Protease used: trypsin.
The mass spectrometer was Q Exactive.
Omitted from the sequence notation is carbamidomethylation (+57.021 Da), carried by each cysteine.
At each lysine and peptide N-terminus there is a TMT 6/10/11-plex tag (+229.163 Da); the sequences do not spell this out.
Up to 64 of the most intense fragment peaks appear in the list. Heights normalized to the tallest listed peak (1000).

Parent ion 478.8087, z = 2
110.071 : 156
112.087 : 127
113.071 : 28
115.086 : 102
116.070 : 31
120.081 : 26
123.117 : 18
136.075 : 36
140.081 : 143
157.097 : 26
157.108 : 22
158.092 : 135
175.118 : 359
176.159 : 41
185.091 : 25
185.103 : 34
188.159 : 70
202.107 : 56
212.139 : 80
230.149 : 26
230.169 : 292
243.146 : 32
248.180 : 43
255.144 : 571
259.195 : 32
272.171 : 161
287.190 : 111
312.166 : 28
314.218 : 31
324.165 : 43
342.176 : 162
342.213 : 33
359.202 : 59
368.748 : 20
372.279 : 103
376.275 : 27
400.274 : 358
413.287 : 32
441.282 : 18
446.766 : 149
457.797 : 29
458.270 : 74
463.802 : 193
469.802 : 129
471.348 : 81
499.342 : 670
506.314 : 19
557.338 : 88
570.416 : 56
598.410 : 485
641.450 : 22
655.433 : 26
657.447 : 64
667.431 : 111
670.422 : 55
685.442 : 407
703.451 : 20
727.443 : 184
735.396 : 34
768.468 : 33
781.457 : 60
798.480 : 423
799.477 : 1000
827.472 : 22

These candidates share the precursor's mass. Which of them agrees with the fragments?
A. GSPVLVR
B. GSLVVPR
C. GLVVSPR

Answer C: GLVVSPR.

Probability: 0.99
Ion assignments: imm(R-NH3) (112.09), internal SP-CO (157.10), y1-H2O (157.11), y1-NH3 (158.09), y1 (175.12), internal SP (185.09), intact tag (230.17), y2-NH3 (255.14), a1 (259.20), y2 (272.17), b1 (287.19), y3-NH3 (342.18), y3 (359.20), a2 (372.28), b2 (400.27), y4 (458.27), p-H2O++ (469.80), a3 (471.35), b3 (499.34), y5 (557.34), a4 (570.42), b4 (598.41), a5 (657.45), b5-H2O (667.43), y6 (670.42), b5 (685.44)